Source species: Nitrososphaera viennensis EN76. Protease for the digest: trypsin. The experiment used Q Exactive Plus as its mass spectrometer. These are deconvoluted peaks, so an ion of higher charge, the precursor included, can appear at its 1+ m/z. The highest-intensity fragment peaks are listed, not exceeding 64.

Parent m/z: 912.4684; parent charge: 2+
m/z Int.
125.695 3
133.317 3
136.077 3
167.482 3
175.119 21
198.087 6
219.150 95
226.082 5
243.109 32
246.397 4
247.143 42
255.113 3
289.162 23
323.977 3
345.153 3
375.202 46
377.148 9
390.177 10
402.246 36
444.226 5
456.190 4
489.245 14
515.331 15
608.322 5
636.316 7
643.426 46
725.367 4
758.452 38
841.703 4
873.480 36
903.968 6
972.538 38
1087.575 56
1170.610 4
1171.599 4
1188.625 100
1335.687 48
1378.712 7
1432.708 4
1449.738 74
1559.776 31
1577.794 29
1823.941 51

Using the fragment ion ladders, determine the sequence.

With a charge of 2+, the precursor at m/z 912.4684 amounts to 1822.922 Da as a neutral molecule.

y ions: C-terminus first, starting mass water plus a proton (19.018):
y1 175.119: +156.101 = R
y2 289.162: +114.043 = N
y3 402.246: +113.084 = L/I
y4 515.331: +113.085 = L/I
y5 643.426: +128.095 = K
y6 758.452: +115.026 = D
y7 873.480: +115.028 = D
y8 972.538: +99.058 = V
y9 1087.575: +115.037 = D
y10 1188.625: +101.050 = T
y11 1335.687: +147.062 = F
y12 1449.738: +114.051 = N
y13 1577.794: +128.056 = Q
MH+ - last y ion: 246.14 = tentatively F + V, order unknown

The b ladder begins at 1.007 (a proton) and is read from the N-terminus:
b2 247.143: +246.136 = tentatively F + V, order unknown
b3 375.202: +128.059 = Q
b4 489.245: +114.043 = N
b5 636.316: +147.071 = F

Sequence with mass gaps: [gap 246.136]QNFTDVDDKLLNR. Any L could be I.

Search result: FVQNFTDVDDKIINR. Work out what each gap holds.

246.136 Da is FV, whose residues add up to 246.137.
Total: 1822.921 Da calculated, 1822.922 Da from the precursor.

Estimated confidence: 99%
Ions assigned: y1 = 175.119; a2 = 219.150; int. QN = 243.109; b2 = 247.143; y2 = 289.162; b3 = 375.202; int. QNF = 390.177; y3 = 402.246; b4 = 489.245; y4 = 515.331; a5 = 608.322; b5 = 636.316; y5 = 643.426; y12^2 = 725.367; y6 = 758.452; y7 = 873.480; y8 = 972.538; y9 = 1087.575; y10-H2O = 1170.610; y10-NH3 = 1171.599; y10 = 1188.625; y11 = 1335.687; y12-NH3 = 1432.708; y12 = 1449.738; y13-H2O = 1559.776; y13 = 1577.794; prec = 1823.941